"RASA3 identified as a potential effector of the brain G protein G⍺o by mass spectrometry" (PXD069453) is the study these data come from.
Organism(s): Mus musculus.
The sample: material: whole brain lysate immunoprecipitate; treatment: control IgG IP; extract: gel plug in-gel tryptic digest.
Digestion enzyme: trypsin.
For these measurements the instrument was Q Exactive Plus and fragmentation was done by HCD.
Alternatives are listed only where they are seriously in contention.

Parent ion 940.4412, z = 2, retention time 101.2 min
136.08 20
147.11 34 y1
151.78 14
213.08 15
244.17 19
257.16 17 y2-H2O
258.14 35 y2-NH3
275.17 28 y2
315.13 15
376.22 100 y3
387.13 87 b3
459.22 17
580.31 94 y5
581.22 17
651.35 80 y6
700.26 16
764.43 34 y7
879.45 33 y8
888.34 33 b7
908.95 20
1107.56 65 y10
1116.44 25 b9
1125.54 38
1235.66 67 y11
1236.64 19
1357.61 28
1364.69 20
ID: (pyro)-QQM(ox)EEKDLDIAGFTQK
Assignment confidence: 0.99
Not ruled out: none
Precursor error: +0.5 ppm | Share of listed intensity explained: 74% | Bonds covered: 11 of 15 | Protein: Unconventional myosin-XVIIIa (Myo18a, Q9JMH9) | Position in protein: 1496-1511 | Organism: Mus musculus | Measured neutral mass: 1878.868 Da